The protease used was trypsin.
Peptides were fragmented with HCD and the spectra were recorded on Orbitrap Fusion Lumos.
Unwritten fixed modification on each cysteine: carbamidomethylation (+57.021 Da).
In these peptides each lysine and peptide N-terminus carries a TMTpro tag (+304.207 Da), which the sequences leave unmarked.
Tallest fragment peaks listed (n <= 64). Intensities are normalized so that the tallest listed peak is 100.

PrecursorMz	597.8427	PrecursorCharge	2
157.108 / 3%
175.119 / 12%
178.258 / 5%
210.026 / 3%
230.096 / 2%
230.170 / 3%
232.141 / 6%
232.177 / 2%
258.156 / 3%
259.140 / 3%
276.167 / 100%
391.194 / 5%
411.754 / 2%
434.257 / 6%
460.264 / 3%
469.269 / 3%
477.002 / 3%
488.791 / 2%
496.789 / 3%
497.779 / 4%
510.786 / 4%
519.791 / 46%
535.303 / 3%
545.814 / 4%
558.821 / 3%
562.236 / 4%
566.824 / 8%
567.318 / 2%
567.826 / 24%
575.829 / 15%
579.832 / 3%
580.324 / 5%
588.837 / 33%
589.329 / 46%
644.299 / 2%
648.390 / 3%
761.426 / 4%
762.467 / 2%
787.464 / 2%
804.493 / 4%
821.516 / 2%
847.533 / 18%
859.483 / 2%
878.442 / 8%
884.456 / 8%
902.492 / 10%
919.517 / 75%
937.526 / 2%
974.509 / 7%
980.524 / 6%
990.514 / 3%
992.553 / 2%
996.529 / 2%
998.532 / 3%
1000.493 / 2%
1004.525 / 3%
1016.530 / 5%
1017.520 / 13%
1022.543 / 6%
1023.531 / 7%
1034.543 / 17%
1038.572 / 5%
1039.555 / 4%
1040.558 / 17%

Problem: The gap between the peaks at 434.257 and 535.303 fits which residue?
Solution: A gap of 101.046 fits threonine (T), residue mass 101.048.

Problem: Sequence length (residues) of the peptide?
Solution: A total of 7 residues.

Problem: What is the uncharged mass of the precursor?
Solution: Evaluating 2 × (m/z − 1.00728) gives 1193.671 Da.

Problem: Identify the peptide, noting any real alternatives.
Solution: ETIRDTR
Reliability: very high

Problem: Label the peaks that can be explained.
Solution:
mz,ion
157.108,y1-H2O
175.119,y1
258.156,y2-H2O
259.140,y2-NH3
276.167,y2
391.194,y3
434.257,b1
460.264,b5^2+
510.786,b6^2+
535.303,b2
588.837,prec-H2O^2+
589.329,prec-NH3^2+
648.390,b3
761.426,y6
787.464,b4-NH3
804.493,b4
902.492,b5-NH3
919.517,b5